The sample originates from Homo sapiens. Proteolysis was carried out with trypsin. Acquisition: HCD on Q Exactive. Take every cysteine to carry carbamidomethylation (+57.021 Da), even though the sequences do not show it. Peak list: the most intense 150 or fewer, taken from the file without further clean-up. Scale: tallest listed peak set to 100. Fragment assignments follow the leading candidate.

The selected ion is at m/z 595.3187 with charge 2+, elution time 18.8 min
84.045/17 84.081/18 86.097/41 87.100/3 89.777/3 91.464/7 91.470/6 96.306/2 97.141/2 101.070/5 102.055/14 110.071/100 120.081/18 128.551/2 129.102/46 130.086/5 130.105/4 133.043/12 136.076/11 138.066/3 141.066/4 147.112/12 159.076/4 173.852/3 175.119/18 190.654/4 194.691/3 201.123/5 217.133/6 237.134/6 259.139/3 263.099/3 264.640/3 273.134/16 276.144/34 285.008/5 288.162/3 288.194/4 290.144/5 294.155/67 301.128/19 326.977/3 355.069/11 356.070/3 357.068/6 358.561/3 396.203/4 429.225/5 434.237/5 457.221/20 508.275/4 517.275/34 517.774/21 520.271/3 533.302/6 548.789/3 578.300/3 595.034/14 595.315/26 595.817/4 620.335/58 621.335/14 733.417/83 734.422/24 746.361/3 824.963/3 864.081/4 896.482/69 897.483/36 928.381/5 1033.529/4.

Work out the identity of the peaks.
86.097 -> imm. L/I | 87.100 -> imm. L/I iso1 | 110.071 -> imm. H | 129.102 -> a2 | 130.105 -> a2 iso1 | 136.076 -> imm. Y | 141.066 -> int. SA-H2O | 159.076 -> int. SA | 175.119 -> y1 | 201.123 -> int. IS | 237.134 -> int. VH | 259.139 -> y2-NH3 | 273.134 -> int. HY-CO | 276.144 -> b3-H2O | 294.155 -> b3 | 301.128 -> int. HY | 429.225 -> a4 | 434.237 -> y4 | 457.221 -> b4 | 508.275 -> y9-H2O 2+ | 517.275 -> y9 2+ | 517.774 -> y9 2+ iso1 | 533.302 -> y5 | 595.315 -> precursor 2+ | 595.817 -> precursor 2+ iso1 | 620.335 -> y6 | 621.335 -> y6 iso1 | 733.417 -> y7 | 734.422 -> y7 iso1 | 896.482 -> y8 | 897.483 -> y8 iso1 | 1033.529 -> y9

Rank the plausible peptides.
GVHYISVSATR
Assignment confidence: 99%

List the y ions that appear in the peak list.
y1, y4, y5, y6, y7, y8 and y9.

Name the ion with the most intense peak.
m/z: 110.071 | Ion: imm. H | Description: the immonium ion of histidine

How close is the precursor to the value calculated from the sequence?
The calculated m/z is 595.3198, so the error is -1.9 ppm.